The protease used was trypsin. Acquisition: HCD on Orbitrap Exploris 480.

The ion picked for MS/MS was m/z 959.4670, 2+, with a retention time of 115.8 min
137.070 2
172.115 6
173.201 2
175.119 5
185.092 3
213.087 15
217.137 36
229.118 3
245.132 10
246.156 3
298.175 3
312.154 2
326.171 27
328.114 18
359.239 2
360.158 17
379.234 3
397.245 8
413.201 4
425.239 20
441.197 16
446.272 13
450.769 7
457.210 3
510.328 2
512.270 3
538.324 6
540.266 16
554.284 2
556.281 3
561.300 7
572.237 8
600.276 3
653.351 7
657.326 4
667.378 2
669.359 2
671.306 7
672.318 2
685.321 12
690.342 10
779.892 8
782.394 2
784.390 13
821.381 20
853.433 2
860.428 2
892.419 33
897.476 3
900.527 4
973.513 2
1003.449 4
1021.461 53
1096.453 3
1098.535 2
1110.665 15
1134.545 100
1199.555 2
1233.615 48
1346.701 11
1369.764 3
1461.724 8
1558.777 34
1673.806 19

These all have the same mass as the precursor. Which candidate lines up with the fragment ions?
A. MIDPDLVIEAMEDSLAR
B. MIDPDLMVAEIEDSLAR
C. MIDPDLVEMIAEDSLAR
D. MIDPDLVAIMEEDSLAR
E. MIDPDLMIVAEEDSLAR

MIDPDLVIEAMEDSLAR, choice A. Matching the b and y ions to the spectrum gives 23 for A, 17 for B, 19 for C, 19 for D and 17 for E.

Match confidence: 99%
Assigned peaks:
175.119  y1
185.092  int DP-CO
213.087  int DP
217.137  a2
229.118  int ID
245.132  b2
246.156  y2
326.171  int IDP
328.114  int DPD
359.239  y3
360.158  b3
425.239  int PDLV
441.197  int IDPD
446.272  y4
457.210  b4
538.324  int PDLVI
561.300  y5
572.237  b5
657.326  a6
685.321  b6
690.342  y6
779.892  y14^2
784.390  b7
821.381  y7
892.419  y8
897.476  b8
1003.449  y9-H2O
1021.461  y9
1134.545  y10
1233.615  y11
1346.701  y12
1461.724  y13
1558.777  y14
1673.806  y15